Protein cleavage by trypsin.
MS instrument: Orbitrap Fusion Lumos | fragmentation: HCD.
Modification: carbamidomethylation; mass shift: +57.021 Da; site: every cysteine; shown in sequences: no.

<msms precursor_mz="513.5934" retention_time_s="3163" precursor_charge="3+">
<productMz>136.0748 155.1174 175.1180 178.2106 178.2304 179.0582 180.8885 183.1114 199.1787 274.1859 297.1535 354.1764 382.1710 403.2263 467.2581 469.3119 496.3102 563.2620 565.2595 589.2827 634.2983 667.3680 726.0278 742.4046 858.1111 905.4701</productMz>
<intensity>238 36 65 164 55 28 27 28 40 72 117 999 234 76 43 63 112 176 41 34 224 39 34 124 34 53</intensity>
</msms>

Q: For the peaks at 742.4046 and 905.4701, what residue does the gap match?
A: Here the gap is 163.0655, a match for tyrosine (Y) with its residue mass of 163.0633.

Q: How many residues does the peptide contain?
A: A total of 12 residues.

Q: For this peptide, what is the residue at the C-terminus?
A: R = arginine.

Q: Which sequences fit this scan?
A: K[GG]LLTDGYACEVR
ID confidence: 0.99

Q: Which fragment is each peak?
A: 136.07 = Y immonium | 634.30 = y5 | 563.26 = y4 | 742.40 = b6 | 403.23 = y3 | 274.19 = y2 | 175.12 = y1 | 469.31 = b3 | 905.47 = b7 | 667.37 = b5-H2O